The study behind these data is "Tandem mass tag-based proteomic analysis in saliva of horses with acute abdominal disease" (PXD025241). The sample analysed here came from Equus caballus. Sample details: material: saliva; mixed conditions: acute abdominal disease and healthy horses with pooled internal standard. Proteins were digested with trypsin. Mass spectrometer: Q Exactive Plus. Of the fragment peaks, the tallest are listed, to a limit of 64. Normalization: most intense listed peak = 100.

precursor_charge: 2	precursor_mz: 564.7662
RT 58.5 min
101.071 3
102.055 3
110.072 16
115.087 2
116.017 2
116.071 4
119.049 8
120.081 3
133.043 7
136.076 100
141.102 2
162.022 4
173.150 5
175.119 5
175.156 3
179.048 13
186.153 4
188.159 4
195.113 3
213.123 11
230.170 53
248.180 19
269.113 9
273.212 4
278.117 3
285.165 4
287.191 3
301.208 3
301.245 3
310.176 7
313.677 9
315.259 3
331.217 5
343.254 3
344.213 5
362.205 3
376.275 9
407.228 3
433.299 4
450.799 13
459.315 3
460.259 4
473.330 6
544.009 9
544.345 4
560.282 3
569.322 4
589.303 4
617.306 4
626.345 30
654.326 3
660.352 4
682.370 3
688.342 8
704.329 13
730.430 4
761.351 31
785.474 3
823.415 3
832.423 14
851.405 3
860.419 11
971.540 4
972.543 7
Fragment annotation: 269.113 y2; 331.217 b1; 460.259 b2; 589.303 b3; 704.329 b4; 761.351 b5; 860.419 b6; 832.423 a6; 102.055 imm. E; 136.076 imm. Y; 230.170 whole tag
Matches:
1. [TMT6plex]-TEEDGVYS	near certain, 98%
Formula: C45[13C]4H74N9[15N]O20 | Mass error: -0.6 ppm | Share of listed intensity explained: 45% | Bonds covered: 6 of 7 | Precursor neutral mass: 1127.518 Da | Cleavage: one end was not made by the enzyme | Order not shown by the fragments: Y7-S8